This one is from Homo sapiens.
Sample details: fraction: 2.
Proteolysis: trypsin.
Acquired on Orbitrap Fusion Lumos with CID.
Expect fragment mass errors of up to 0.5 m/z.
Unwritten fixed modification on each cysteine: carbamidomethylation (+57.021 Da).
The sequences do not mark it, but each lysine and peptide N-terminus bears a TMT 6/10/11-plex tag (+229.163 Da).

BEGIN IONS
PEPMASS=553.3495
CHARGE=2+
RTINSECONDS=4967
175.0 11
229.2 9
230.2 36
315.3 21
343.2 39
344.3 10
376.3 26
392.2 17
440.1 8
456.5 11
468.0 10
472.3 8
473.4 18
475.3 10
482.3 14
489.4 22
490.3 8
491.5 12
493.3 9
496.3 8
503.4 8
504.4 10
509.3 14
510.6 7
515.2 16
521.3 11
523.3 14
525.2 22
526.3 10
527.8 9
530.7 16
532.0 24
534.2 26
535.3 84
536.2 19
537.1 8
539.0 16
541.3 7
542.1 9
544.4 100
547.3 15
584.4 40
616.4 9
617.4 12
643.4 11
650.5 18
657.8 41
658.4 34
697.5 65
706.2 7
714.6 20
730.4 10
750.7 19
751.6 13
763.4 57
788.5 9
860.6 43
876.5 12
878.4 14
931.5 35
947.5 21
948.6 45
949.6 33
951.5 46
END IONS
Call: LIQLYAR, 0.85 / ILQLYAR, 0.10
Leucine and isoleucine cannot be told apart here.
Molecular formula: C49[13C]4H89N12[15N]O12; Precursor mass error: -1.2 ppm; Explained intensity: 34%
Peak labels (first sequence):
y1 175.0
y2-17 229.2
a1 315.3
b1 343.2
y3-17 392.2
b2 456.5
precursor-18(2+) 544.4
b3 584.4
y5 650.5
b4 697.5
y6 763.4
b5 860.6
b6 931.5